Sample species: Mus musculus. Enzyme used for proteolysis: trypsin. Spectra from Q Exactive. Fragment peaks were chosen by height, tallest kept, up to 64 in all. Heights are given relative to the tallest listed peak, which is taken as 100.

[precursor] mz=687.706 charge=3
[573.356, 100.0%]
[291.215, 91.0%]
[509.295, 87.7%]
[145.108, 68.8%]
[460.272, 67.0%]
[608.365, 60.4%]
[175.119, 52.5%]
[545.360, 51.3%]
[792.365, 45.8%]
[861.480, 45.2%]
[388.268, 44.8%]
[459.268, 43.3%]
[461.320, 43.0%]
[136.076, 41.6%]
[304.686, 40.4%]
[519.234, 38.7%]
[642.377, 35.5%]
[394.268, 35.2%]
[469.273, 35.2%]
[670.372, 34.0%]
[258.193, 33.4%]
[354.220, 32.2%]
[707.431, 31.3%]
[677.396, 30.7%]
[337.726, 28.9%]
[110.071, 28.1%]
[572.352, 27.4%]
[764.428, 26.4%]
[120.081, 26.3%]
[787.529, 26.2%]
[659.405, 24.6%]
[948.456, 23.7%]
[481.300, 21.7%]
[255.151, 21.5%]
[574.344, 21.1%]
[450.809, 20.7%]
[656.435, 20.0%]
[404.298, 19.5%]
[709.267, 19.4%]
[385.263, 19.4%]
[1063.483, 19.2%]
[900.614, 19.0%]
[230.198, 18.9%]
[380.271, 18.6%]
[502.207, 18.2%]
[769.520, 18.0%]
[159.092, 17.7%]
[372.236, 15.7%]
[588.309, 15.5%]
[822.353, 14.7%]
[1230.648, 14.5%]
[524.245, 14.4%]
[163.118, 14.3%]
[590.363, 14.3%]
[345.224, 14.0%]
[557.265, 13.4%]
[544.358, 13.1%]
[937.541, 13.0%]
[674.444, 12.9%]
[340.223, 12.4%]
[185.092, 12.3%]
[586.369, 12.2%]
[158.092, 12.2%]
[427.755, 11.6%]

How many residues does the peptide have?
Peptide length = 16 residues.

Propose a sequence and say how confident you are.
1. (itraq4)-NLHVVFTMNPSSEGLK(itraq4) 99%

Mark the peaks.
110.07 [imm(H)], 120.08 [imm(F)], 145.11 [whole tag], 255.15 [b3++], 291.22 [y1+], 304.69 [b4++], 354.22 [b5++], 372.24 [b2+], 404.30 [y2+], 427.76 [b6++], 461.32 [y3+], 469.27 [b7-H2O++], 481.30 [a3+], 509.30 [b3+], 572.35 [y4-H2O+], 590.36 [y4+], 608.37 [b4+], 677.40 [y5+], 707.43 [b5+], 764.43 [y6+], 861.48 [y7+], 937.54 [b7-H2O+]

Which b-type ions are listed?
b2, b3, b4, b5 and b6.